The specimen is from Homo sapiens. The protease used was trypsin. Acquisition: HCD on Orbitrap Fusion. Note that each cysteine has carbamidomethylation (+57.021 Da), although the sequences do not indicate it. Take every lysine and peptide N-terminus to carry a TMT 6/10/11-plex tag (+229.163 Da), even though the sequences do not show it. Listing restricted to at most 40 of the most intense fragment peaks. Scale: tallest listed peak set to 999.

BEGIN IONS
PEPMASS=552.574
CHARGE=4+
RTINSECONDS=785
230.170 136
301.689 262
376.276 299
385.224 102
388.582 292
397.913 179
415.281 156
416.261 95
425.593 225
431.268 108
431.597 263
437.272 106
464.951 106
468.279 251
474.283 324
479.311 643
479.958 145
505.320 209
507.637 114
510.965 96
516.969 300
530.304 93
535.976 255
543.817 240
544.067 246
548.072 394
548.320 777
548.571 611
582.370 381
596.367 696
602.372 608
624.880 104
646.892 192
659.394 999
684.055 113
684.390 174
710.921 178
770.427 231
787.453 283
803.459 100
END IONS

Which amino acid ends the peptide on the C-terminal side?
K, that is, lysine.

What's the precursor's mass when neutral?
Neutral mass = 4 × (m/z − 1.00728) = 2206.267 Da.

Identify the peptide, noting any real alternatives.
ELKQPHTQQGPEK
Chance of being right: 99%
Competing matches: none in contention

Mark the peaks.
230.170 intact tag, 301.689 y3(2+), 376.276 y1, 385.224 y5-H2O(2+), 397.913 b6(3+), 415.281 b3(2+), 431.597 b7(3+), 474.283 b8(3+), 479.311 b4(2+), 505.320 y2, 516.969 b9(3+), 535.976 b10(3+), 548.072 prec-H2O(4+), 548.320 prec-NH3(4+), 548.571 prec-NH3(4+) M+1, 596.367 b6(2+), 602.372 y3, 646.892 b7(2+), 659.394 y4, 710.921 b8(2+), 770.427 y5-NH3, 787.453 y5, 803.459 b10(2+)

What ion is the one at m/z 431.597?
That's b7(3+) at m/z 431.597, in other words the first 7 residues (ELKQPHT), charge 3+.

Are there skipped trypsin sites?
Number missed: 1, directly after K3.

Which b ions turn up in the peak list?
b3, b4, b6, b7, b8, b9 and b10.